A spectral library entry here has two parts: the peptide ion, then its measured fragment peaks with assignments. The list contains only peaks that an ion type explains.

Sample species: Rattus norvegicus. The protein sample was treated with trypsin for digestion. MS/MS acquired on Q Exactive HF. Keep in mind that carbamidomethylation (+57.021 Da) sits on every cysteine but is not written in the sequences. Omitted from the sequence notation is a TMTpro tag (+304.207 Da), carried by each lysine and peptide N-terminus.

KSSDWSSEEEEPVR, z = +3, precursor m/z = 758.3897
175.119 -> 33 y1
305.214 -> 9 intact tag
354.213 -> 21 y3-NH3
371.240 -> 47 y3
500.283 -> 29 y4
629.325 -> 19 y5
737.516 -> 8 b1
974.442 -> 21 y8
1026.607 -> 67 b4
1061.474 -> 27 y9
1184.689 -> 5 a5
1212.685 -> 11 b5
1247.553 -> 100 y10
1299.719 -> 13 b6
1362.580 -> 12 y11
1386.750 -> 9 b7
1449.612 -> 13 y12
1536.645 -> 34 y13
1644.835 -> 24 b9
1773.884 -> 29 b10
1874.927 -> 6 a11
1902.920 -> 36 b11
Confidence: 99%